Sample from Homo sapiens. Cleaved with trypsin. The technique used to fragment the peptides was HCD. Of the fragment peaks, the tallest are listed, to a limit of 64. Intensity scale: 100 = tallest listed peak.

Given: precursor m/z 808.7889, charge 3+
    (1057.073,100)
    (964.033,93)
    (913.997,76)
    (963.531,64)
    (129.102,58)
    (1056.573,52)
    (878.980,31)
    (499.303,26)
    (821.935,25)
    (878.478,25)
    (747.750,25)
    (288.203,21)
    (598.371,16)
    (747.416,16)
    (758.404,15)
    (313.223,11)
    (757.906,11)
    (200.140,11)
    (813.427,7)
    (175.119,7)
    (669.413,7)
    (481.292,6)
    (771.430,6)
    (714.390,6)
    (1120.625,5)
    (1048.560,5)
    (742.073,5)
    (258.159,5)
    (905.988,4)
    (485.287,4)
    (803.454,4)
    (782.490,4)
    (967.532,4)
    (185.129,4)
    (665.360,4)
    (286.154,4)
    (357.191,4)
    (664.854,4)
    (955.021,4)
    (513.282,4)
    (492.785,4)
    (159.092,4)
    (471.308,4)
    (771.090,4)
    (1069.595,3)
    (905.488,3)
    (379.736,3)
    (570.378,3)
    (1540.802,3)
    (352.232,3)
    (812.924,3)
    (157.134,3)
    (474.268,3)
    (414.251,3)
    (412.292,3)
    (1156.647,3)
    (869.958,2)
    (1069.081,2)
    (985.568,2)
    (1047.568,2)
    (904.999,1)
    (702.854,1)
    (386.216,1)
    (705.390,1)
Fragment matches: y(1) +R at 175.12 | y(2) +I at 288.20 | y(4) +GE at 474.27 | y(6)^2+ +KR at 379.74 | y(8)^2+ +PE at 492.79 | y(11)^2+ +SAW at 664.85 | y(12)^2+ +V at 714.39 | y(13)^2+ +S at 757.91 | y(14)^2+ +Q at 821.94 | y(15)^2+ +I at 878.48 | y(16)^2+ +A at 914.00 | y(17)^2+ +V at 963.53 | y(18)^2+ +W at 1056.57 | y(19)^2+ +K at 1120.63 | y(19)^3+ at 747.42 | y(20)^3+ +A at 771.09 | b(2) +LA at 185.13 | b(3) +K at 313.22 | b(4) +W at 499.30 | b(5) +V at 598.37 | b(6) +A at 669.41 | b(7) +I at 782.49 | b(19)^2+ at 1069.08 | y(8)-NH3 at 967.53 | y(12)-H2O^2+ at 705.39 | y(14)-H2O^2+ at 812.92 | y(14)-NH3^2+ at 813.43 | y(15)-NH3^2+ at 869.96 | y(16)-H2O^2+ at 905.00 | y(16)-NH3^2+ at 905.49 | y(17)-NH3^2+ at 955.02 | y(18)-H2O^2+ at 1047.57 | b(4)-H2O at 481.29 | a(2) at 157.13 | a(4) at 471.31 | a(5) at 570.38 | int(AK) at 200.14 | int(WV-CO) at 258.16 | int(WV) at 286.15 | int(WVA) at 357.19 | int(AKW) at 386.22 | int(KWV) at 414.25 | int(AKWV) at 485.29 | imm(W) at 159.09 | y(11)^2+ iso1 at 665.36 | y(19)^3+ iso1 at 747.75 | y(13)^2+ iso1 at 758.40 | y(20)^3+ iso1 at 771.43 | y(15)^2+ iso1 at 878.98 | y(16)-NH3^2+ iso1 at 905.99 | y(17)^2+ iso1 at 964.03 | y(18)^2+ iso1 at 1057.07
Assignment: LAKWVAIQSVSAWPEKRGEIR, 99%
Molecular formula: C111H178N32O29
Theoretical neutral mass: 2423.3437 Da
Mass error: +0.5 ppm
Bonds covered: 15 of 20
Protein match: Cytosolic non-specific dipeptidase (CNDP2, Q96KP4)
Position in protein: 22-42
Taxon: Homo sapiens
Measured neutral mass: 2423.345 Da
Order not shown by the fragments: S11-W13, P14-E15, K16-R17, G18-E19